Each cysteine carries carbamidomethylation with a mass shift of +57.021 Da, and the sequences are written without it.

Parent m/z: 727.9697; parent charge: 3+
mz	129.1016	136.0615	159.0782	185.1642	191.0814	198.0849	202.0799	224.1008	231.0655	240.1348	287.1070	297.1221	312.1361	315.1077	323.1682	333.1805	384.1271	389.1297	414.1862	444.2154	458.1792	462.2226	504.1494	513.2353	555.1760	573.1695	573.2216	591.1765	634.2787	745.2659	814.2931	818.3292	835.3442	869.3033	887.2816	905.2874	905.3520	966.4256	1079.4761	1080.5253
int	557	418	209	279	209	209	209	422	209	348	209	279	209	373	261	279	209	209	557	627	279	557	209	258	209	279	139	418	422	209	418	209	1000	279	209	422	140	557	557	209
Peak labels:
- 333.1805: y3
- 462.2226: y4
- 634.2787: y6
- 835.3442: y8
- 1079.4761: y10
- 591.1765: b6
- 745.2659: b8
- 905.2874: b9
- 129.1016: y1-H2O
- 444.2154: y4-H2O
- 818.3292: y8-NH3
- 573.1695: b6-H2O
- 887.2816: b9-H2O
- 389.1297: internal GTDD
- 414.1862: internal PGCV
Proposed sequence: SGTDDDPGCVVIMSNGDEGEK, 90%
Modified residues: only the fixed ones | Monoisotopic mass: 2180.8838 Da | Error: +1.6 ppm | Intensity explained: 49% | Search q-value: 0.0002 | Neutral mass: 2180.887 Da | Order not fixed by the main ion series: S1-D6, P7-G8, I12-M13, S14-N15, G16-D17, G19-K21

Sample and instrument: The peptides result from digestion with trypsin.